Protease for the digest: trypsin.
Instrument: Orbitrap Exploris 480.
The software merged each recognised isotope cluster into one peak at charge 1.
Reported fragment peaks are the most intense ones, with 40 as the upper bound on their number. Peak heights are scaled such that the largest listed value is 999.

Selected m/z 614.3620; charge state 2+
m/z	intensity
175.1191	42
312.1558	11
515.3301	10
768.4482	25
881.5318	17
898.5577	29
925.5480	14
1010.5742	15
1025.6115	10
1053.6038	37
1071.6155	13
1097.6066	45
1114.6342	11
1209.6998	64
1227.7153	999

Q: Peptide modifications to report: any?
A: No, nothing to report.

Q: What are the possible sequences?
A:
1. ISELNRVIQR | very strong, 99%

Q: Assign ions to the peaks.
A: 175.1191 -> y1, 312.1558 -> b3-18, 515.3301 -> y4, 768.4482 -> y6-17, 881.5318 -> y7-17, 898.5577 -> y7, 925.5480 -> b8, 1010.5742 -> y8-17, 1025.6115 -> a9, 1053.6038 -> b9, 1097.6066 -> y9-17, 1114.6342 -> y9, 1227.7153 -> precursor

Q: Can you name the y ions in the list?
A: y1, y4, y7 and y9.

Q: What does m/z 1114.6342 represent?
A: m/z: 1114.6342 | Ion: y9 | Description: the last 9 residues (SELNRVIQR), charge 1+

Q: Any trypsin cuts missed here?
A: Yes, 1: after R6.

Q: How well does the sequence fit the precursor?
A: Theoretical m/z 614.3620; mass error -0.1 ppm.